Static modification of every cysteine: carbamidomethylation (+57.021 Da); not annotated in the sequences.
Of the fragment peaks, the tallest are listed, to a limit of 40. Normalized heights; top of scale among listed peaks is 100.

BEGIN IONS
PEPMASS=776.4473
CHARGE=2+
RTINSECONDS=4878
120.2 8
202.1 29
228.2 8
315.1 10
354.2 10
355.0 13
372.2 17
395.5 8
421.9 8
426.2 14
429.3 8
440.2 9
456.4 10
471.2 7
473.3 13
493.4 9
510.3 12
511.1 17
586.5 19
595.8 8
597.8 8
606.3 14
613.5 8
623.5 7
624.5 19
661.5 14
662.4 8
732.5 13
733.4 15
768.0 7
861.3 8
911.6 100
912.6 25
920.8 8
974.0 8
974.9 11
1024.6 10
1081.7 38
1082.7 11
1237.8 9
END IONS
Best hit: SNLGVGLPIDIAVQR
Confidence in the match: firm
PTMs: none | Molecular formula: C68H118N20O21 | Precursor mass error: +1.3 ppm | Backbone bonds with an ion: 8 of 14 | Observed mass: 1550.880 Da | Residues whose order the peaks leave open: S1-N2, P8-D10, A12-R15
What each peak is: 202.1 = b2, 315.1 = b3, 354.2 = b4-H2O, 372.2 = b4, 456.4 = y8++, 471.2 = b5, 473.3 = y4, 510.3 = b6-H2O, 586.5 = y5, 613.5 = a7, 623.5 = b7-H2O, 911.6 = y8, 912.6 = y8 isotope, 1024.6 = y9, 1081.7 = y10, 1082.7 = y10 isotope, 1237.8 = y12

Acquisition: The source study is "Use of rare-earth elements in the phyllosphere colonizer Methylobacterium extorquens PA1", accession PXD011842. In terms of species, the sample is from Methylorubrum extorquens PA1. Conditions of this sample: strain: PA1; material: bacterial cells. The protease used was trypsin. Instrument: Orbitrap Fusion; fragmentation: HCD. Expect fragment mass errors of up to 0.5 m/z.